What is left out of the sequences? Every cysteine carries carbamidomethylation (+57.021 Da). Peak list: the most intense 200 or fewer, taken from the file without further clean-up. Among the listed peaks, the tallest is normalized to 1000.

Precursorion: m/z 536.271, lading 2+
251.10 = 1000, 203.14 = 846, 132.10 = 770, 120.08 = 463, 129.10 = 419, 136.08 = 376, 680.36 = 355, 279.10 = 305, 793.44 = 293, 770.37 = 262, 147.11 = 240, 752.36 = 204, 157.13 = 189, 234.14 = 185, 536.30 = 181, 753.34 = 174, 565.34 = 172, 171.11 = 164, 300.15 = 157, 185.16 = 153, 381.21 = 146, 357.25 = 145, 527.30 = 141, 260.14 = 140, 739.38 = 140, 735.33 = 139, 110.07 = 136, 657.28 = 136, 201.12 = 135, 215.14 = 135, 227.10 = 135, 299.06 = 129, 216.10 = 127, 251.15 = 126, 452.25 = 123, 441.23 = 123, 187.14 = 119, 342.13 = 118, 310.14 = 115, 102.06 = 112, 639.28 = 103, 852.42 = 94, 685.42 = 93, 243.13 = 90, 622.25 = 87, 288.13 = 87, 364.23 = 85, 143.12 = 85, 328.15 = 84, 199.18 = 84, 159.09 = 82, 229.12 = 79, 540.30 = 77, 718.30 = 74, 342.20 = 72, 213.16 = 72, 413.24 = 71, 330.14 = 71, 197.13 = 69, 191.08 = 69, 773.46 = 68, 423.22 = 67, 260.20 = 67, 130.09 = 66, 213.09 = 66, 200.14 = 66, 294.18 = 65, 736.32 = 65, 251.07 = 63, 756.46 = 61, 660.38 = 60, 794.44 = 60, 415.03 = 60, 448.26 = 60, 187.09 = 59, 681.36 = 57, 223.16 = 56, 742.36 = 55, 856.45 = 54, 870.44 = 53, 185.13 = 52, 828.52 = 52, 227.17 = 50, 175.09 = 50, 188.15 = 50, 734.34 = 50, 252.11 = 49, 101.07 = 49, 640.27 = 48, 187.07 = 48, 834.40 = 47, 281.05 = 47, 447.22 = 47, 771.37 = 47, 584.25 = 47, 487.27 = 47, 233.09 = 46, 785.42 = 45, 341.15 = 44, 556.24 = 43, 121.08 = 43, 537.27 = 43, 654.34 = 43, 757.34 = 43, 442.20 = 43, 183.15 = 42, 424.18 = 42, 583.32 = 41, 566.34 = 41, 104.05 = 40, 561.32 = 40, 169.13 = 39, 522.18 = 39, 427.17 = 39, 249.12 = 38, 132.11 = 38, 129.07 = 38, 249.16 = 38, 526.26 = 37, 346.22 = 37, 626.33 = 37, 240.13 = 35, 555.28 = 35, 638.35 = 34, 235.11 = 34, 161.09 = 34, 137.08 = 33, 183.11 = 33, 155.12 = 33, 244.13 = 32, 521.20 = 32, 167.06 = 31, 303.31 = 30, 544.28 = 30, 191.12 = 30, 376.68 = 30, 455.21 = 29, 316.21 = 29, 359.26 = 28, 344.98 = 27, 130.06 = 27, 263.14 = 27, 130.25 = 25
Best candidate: DYIDLAFSK, probability 99%
PTMs: none | Molecular formula: C50H74N10O16 | Neutral mass: 1070.527 Da
What each peak is: 120.08 = Imm-F, 121.08 = Imm-F 13C, 129.10 = y1-H2O, 130.09 = y1-NH3, 136.08 = Imm-Y, 137.08 = Imm-Y 13C, 147.11 = y1, 234.14 = y2, 251.10 = a2, 252.11 = a2 13C, 279.10 = b2, 300.15 = DLA internal, 342.20 = IDL internal, 381.21 = y3, 413.24 = IDLA internal, 447.22 = DLAF internal, 452.25 = y4, 565.34 = y5, 566.34 = y5 13C, 680.36 = y6, 681.36 = y6 13C, 793.44 = y7
Probable second peptide in the scan: HLLYPDIATNLPLK, 3+, precursor 536.64. Ions: 251.15 = b2, 260.20 = y2, 357.25 = y3, 364.23 = b3, 527.30 = b4, 685.42 = y6, 739.38 = b6, 756.46 = y7

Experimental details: Cleavage enzyme: trypsin. Fragmentation technique: HCD.